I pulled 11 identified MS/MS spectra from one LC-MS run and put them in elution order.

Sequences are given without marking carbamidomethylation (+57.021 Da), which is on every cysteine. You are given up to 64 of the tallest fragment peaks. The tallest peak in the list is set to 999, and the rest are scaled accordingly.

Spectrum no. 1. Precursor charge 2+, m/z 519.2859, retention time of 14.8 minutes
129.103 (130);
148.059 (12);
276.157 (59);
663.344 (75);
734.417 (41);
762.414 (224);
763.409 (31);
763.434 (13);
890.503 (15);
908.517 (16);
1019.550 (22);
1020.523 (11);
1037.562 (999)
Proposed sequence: RIETYVKE [90%]
Interpreted peaks: 148.059 y1, 276.157 y2, 663.344 b5, 762.414 b6, 890.503 b7, 734.417 a6, 1037.562 precursor

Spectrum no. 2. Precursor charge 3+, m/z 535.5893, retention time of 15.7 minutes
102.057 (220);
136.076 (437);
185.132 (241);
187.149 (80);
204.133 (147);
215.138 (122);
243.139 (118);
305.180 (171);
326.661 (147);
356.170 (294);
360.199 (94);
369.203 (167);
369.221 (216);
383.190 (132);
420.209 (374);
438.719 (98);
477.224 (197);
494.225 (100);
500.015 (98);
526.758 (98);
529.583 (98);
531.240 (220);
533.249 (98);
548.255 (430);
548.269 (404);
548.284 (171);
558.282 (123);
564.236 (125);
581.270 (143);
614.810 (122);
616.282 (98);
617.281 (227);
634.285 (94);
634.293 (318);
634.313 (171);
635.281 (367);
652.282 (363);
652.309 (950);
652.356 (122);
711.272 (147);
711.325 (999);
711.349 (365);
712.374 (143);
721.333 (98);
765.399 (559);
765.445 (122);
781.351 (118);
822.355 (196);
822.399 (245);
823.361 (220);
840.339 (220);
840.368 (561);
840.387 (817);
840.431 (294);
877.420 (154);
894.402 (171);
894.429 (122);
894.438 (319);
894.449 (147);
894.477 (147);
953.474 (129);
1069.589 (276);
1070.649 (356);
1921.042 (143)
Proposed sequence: QEHVSAIEYQDTGK [99%]
Interpreted peaks: 204.133 y2, 305.180 y3, 420.209 y4, 548.269 y5, 711.325 y6, 356.170 y6++, 840.368 y7, 953.474 y8, 477.224 y8++, 581.270 b5, 652.309 b6, 326.661 b6++, 765.399 b7, 894.429 b8, 531.240 y5-NH3, 822.355 y7-H2O, 823.361 y7-NH3, 564.236 b5-NH3, 634.293 b6-H2O, 635.281 b6-NH3, 877.420 b8-NH3, 438.719 b8-H2O++, 529.583 precursor-H2O+++, 136.076 imm. Y

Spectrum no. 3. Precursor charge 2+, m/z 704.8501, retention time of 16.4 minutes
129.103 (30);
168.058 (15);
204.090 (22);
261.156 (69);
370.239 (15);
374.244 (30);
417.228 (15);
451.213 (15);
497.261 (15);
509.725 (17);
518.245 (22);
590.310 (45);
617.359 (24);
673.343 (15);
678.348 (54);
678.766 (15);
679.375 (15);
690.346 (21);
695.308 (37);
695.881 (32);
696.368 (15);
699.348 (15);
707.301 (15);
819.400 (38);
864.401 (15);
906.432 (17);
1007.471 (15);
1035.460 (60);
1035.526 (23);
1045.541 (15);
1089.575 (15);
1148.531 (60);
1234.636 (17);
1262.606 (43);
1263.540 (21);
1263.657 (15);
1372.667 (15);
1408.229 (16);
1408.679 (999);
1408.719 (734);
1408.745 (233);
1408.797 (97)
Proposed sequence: YREQLESEINK [90%]
Interpreted peaks: 261.156 y2, 374.244 y3, 590.310 y5, 690.346 b5, 819.400 b6, 906.432 b7, 1035.460 b8, 518.245 b8++, 1262.606 b10, 129.103 y1-H2O, 673.343 b5-NH3, 509.725 b8-NH3++

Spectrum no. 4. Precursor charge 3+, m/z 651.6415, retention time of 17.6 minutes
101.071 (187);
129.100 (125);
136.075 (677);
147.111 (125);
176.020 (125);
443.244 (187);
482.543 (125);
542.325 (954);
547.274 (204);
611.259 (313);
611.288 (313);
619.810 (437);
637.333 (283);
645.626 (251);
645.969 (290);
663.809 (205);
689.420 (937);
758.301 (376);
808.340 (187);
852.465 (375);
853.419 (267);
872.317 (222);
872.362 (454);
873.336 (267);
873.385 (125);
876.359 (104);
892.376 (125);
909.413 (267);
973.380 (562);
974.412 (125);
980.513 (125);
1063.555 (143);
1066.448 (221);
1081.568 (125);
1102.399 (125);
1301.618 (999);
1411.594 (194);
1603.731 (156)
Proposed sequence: KSQVVFYQTNM[Oxidation]SETM[Oxidation]K [90%]
Interpreted peaks: 147.111 y1, 611.259 y5, 758.301 y6, 872.362 y7, 973.380 y8, 1411.594 y11, 542.325 b5, 852.465 b7, 980.513 b8, 1081.568 b9, 129.100 y1-H2O, 808.340 y7-CH4SO, 1063.555 b9-H2O, 645.626 precursor-H2O+++, 645.969 precursor-NH3+++, 101.071 imm. Q, 136.075 imm. Y

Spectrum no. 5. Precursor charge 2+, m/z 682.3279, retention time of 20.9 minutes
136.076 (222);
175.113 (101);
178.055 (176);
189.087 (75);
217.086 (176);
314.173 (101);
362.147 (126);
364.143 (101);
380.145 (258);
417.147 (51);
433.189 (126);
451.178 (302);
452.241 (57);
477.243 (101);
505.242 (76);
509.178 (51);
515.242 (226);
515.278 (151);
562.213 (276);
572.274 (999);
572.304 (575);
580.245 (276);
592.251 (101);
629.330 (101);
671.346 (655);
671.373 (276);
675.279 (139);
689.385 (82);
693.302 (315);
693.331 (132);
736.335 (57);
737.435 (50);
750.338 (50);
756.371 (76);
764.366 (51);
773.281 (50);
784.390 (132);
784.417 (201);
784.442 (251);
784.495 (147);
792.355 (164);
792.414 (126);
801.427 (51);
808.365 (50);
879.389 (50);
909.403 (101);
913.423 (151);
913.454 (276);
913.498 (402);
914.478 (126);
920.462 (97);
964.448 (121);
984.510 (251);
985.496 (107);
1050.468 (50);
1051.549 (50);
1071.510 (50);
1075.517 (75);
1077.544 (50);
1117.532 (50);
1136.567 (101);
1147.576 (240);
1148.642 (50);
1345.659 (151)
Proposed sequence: SEYAELVGPNER [99%]
Interpreted peaks: 572.274 y5, 671.346 y6, 784.442 y7, 984.510 y9, 1147.576 y10, 380.145 b3, 451.178 b4, 693.302 b6, 562.213 b5-H2O, 189.087 a2, 314.173 int. AEL, 136.076 imm. Y

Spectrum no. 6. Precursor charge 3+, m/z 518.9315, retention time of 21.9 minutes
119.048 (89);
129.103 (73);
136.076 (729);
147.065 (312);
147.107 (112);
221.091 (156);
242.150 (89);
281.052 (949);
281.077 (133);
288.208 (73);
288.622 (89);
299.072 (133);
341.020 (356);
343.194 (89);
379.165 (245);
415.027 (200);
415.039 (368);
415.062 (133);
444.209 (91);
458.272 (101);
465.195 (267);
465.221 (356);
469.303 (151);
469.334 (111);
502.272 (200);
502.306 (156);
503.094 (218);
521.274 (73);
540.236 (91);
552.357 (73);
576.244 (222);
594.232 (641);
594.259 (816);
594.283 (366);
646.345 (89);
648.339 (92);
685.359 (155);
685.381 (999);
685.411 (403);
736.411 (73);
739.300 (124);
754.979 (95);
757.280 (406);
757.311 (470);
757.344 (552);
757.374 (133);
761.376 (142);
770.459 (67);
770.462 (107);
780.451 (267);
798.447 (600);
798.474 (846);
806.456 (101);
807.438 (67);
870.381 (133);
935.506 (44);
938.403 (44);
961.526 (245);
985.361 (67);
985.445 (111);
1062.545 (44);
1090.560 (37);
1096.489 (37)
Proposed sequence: KLQVTDLYECSAK [90%]
Interpreted peaks: 465.221 y4, 594.259 y5, 757.311 y6, 379.165 y6++, 985.445 y8, 685.381 b6, 343.194 b6++, 798.474 b7, 961.526 b8, 1090.560 b9, 129.103 y1-H2O, 576.244 y5-H2O, 288.622 y5-H2O++, 739.300 y6-H2O, 552.357 b5-H2O, 780.451 b7-H2O, 444.209 int. QVTD, 136.076 imm. Y

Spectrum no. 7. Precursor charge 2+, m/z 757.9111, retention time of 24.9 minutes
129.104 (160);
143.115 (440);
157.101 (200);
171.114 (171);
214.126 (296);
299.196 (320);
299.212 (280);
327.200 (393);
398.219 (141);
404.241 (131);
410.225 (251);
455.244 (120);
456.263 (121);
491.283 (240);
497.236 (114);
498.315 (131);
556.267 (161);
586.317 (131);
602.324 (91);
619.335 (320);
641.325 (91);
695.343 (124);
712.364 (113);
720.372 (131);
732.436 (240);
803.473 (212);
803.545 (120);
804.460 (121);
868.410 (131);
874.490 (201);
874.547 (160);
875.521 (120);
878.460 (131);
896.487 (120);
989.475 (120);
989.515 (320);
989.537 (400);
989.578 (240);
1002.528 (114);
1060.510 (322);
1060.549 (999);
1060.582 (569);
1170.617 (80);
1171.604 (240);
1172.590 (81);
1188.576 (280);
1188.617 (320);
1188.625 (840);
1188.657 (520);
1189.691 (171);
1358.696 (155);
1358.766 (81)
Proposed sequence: GVGIQADAALQSVASK [99%]
Interpreted peaks: 491.283 y5, 619.335 y6, 732.436 y7, 803.473 y8, 874.490 y9, 989.537 y10, 1060.549 y11, 1188.625 y12, 327.200 b4, 641.325 b7, 712.364 b8, 896.487 b10, 602.324 y6-NH3, 1170.617 y12-H2O, 1171.604 y12-NH3, 695.343 b8-NH3, 878.460 b10-H2O, 129.104 a2, 171.114 int. GI

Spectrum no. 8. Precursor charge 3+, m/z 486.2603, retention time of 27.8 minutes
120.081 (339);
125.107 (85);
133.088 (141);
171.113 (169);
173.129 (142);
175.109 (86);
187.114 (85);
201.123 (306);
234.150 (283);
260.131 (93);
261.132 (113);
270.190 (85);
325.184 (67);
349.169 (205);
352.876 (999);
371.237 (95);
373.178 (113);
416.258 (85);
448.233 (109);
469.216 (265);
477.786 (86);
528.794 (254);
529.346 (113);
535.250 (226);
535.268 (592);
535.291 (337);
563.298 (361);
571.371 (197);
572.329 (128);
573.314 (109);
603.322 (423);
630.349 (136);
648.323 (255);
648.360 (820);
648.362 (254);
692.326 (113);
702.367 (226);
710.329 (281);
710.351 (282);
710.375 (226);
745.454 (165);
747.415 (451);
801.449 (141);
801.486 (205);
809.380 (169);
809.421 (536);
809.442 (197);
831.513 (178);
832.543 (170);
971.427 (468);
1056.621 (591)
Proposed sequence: SKAEFFVLSVDSK [90%]
Interpreted peaks: 349.169 y3, 448.233 y4, 535.268 y5, 648.360 y6, 747.415 y7, 710.351 b6, 809.421 b7, 630.349 y6-H2O, 692.326 b6-H2O, 603.322 b11-H2O++, 120.081 imm. F

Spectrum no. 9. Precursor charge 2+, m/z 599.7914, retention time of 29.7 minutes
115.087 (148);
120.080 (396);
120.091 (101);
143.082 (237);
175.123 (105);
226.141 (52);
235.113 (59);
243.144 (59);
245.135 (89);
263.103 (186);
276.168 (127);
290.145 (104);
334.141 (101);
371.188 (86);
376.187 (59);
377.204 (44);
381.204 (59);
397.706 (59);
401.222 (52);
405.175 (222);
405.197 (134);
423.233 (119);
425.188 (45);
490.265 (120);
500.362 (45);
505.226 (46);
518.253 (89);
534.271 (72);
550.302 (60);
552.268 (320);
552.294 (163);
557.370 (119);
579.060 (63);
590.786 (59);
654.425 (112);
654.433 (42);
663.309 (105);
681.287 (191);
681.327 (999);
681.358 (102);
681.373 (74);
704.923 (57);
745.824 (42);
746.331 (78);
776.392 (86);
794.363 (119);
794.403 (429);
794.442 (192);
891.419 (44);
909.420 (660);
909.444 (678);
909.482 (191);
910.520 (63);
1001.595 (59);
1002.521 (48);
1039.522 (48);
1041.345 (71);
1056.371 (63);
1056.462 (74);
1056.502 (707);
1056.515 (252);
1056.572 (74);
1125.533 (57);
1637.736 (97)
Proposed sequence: AAFDIEEFTR [99%]
Interpreted peaks: 276.168 y2, 423.233 y3, 552.268 y4, 681.327 y5, 794.403 y6, 397.706 y6++, 909.420 y7, 1056.502 y8, 143.082 b2, 290.145 b3, 405.175 b4, 518.253 b5, 534.271 y4-H2O, 663.309 y5-H2O, 776.392 y6-H2O, 891.419 y7-H2O, 115.087 a2, 490.265 a5, 590.786 precursor-H2O++, 263.103 int. FD, 334.141 int. AFD, 376.187 int. FDI, 505.226 int. FDIE, 120.080 imm. F

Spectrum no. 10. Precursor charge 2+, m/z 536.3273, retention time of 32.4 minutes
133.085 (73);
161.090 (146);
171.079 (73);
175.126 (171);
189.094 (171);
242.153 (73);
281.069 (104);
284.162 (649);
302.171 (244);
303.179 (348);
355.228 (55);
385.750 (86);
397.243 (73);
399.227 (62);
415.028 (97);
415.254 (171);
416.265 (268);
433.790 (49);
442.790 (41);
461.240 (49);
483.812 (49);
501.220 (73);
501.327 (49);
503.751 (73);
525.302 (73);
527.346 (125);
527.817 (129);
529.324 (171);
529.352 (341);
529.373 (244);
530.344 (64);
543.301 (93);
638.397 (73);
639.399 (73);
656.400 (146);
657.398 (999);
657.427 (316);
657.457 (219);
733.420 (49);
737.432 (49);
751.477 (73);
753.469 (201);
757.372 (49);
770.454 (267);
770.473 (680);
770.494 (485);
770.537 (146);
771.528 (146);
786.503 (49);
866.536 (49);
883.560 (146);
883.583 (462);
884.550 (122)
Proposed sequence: STILQLLQR [99%]
Interpreted peaks: 303.179 y2, 416.265 y3, 529.352 y4, 657.398 y5, 770.494 y6, 385.750 y6++, 883.583 y7, 302.171 b3, 415.254 b4, 656.400 b6, 753.469 y6-NH3, 866.536 y7-NH3, 483.812 y8-H2O++, 171.079 b2-H2O, 284.162 b3-H2O, 397.243 b4-H2O, 525.302 b5-H2O, 638.397 b6-H2O, 751.477 b7-H2O, 161.090 a2, 527.817 precursor-NH3++, 242.153 int. LQ

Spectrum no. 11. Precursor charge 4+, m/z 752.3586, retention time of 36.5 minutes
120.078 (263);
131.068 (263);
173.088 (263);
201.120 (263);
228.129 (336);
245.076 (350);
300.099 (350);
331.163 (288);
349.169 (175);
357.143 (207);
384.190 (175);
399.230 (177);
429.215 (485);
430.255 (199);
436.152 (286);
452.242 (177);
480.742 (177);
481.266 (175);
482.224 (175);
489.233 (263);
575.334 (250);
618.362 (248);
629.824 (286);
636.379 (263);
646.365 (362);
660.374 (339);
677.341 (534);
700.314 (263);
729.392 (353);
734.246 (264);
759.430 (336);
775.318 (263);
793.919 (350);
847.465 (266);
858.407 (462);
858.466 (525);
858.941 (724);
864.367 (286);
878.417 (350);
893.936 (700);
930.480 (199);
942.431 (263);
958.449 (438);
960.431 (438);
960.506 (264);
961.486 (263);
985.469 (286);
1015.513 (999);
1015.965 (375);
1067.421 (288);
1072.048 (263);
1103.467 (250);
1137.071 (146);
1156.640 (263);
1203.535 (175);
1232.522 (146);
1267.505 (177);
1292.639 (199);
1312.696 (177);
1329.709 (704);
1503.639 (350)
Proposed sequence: GNSGICQFINEAEEQASQLTENRPSVK [90%]
Interpreted peaks: 1329.709 y12, 729.392 y13++, 793.919 y14++, 893.936 y16++, 1015.513 y18++, 677.341 y18+++, 1072.048 y19++, 429.215 b5, 864.367 b8, 1312.696 y12-NH3, 1137.071 y20-NH3++, 960.431 b9-NH3, 1203.535 b11-NH3, 120.078 imm. F

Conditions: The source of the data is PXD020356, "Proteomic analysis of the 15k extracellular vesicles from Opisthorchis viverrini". The biological material was derived from Opisthorchis viverrini. Conditions of this sample: material: extracellular vesicles pelleting at 15,000 g (microvesicles); extract: EV cargo (luminal) proteins. Proteolytic enzyme: trypsin. These spectra were measured on TripleTOF 6600.